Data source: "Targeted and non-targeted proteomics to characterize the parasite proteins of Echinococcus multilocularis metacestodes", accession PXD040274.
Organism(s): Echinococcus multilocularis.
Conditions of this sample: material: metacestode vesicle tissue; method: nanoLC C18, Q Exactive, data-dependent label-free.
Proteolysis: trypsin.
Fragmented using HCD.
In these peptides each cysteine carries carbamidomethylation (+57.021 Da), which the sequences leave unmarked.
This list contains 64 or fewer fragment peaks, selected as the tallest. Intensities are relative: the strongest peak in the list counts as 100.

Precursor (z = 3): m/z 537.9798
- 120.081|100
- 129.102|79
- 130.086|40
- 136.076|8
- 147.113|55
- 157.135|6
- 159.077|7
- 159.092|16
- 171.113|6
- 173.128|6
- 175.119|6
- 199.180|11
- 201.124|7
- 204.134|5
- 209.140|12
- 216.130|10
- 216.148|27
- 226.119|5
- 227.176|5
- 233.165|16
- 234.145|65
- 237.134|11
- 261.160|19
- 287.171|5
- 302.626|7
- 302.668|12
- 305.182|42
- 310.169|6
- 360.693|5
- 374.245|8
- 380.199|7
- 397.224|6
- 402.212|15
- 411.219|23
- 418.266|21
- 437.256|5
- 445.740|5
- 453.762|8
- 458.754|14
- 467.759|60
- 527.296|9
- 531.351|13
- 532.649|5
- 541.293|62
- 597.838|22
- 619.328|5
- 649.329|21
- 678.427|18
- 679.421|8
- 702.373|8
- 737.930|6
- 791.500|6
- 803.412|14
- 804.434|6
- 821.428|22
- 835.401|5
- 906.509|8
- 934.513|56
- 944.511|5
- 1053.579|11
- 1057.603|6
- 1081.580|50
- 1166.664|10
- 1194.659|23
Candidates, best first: {"HVRPETTLFIIASK": 0.99}
Modifications: none
Elemental formula: C74H122N20O20
Calculated monoisotopic mass: 1610.9144 Da
Explained intensity: 80%
Backbone bonds with an ion: 11 of 13
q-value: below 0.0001
Protein: Glucose-6-phosphate isomerase (PGI, A7LKP5)
Measured neutral mass: 1610.918 Da
Peaks accounted for: 120.081 -> Imm-F | 129.102 -> y1-18 | 130.086 -> y1-17 | 147.113 -> y1 | 159.077 -> int AS | 199.180 -> int II-28 | 201.124 -> y4-17(2+) | 209.140 -> a2 | 227.176 -> int II | 233.165 -> int LF-28 | 234.145 -> y2 | 237.134 -> b2 | 261.160 -> int LF | 287.171 -> y3-18 | 305.182 -> y3 | 310.169 -> b5(2+) | 360.693 -> b6(2+) | 374.245 -> int LFI | 402.212 -> b7-18(2+) | 411.219 -> b7(2+) | 418.266 -> y4 | 458.754 -> b8-18(2+) | 467.759 -> b8(2+) | 531.351 -> y5 | 541.293 -> b9(2+) | 597.838 -> b10(2+) | 619.328 -> b5 | 702.373 -> b6-18 | 737.930 -> y13(2+) | 791.500 -> y7 | 803.412 -> b7-18 | 821.428 -> b7 | 934.513 -> b8 | 1053.579 -> a9 | 1081.580 -> b9 | 1166.664 -> a10 | 1194.659 -> b10